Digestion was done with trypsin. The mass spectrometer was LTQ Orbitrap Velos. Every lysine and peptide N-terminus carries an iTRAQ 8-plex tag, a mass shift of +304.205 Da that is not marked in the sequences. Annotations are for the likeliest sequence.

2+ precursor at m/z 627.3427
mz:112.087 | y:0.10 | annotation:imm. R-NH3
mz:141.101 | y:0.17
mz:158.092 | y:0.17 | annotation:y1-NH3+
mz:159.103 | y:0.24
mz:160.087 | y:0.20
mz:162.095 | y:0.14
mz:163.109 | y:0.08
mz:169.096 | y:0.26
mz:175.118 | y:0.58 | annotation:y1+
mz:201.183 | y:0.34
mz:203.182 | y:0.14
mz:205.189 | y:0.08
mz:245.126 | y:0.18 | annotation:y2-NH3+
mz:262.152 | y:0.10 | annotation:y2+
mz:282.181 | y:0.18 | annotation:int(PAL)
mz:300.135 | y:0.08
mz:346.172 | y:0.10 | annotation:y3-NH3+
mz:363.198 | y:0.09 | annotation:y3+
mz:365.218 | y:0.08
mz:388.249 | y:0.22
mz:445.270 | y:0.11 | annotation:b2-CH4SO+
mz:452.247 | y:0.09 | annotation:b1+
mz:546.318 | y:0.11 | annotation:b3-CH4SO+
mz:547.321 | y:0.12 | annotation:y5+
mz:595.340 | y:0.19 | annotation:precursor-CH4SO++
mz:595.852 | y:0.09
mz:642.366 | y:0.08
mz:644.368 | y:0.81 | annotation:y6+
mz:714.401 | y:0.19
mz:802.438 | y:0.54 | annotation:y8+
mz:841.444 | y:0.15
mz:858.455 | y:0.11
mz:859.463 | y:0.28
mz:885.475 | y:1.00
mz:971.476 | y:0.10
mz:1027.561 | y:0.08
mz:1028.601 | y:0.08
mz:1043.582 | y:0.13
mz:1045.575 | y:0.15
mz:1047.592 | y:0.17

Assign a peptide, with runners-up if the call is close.
M(+15.99)GTPALTSR
Posterior probability: 99%